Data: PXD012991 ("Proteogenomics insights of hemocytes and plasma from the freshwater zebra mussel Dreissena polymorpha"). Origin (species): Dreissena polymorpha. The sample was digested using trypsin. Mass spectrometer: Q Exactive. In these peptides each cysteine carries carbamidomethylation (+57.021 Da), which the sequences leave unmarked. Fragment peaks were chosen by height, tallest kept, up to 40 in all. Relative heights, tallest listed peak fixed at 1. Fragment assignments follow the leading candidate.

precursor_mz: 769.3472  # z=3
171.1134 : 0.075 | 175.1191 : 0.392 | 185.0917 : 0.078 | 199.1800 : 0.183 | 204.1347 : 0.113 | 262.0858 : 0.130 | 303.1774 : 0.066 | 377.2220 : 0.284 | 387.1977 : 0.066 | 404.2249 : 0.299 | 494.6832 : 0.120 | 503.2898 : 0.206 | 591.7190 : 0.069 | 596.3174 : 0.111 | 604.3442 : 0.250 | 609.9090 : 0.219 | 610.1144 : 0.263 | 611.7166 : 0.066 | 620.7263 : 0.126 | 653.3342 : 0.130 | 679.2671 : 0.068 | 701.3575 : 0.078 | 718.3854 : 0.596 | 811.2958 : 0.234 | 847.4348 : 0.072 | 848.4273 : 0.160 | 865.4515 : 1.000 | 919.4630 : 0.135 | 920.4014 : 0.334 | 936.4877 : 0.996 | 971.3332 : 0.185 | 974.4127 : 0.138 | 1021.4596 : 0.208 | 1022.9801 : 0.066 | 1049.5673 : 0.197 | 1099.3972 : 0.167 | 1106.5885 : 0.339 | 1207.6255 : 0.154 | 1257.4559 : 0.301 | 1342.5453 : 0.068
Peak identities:
865.4515	y7
936.4877	y8
718.3854	y6
175.1191	y1
1106.5885	y10
1257.4559	b10
404.2249	y3
604.3442	y5
811.2958	b6
503.2898	y4
1049.5673	y9
971.3332	b7
1099.3972	b8
848.4273	y7-17
1207.6255	y11
919.4630	y8-17
262.0858	b2
620.7263	b10-17(2+)
701.3575	y6-17
171.1134	internal-GL
847.4348	y7-18
591.7190	b9-18(2+)
303.1774	y2
1022.9801	y17(2+)
387.1977	y3-17
Call: TCYRDDCQTGLAFNTVTQR
ID confidence: near certain
Modifications: only the fixed ones; Monoisotopic mass: 2305.0216 Da; Error: -0.8 ppm; Explained intensity: 73%; Backbone bonds with an ion: 14 of 18; Protein match: EGF-like domain-containing protein (DPMN_004896, A0A9D4MSG1); Location: 210-228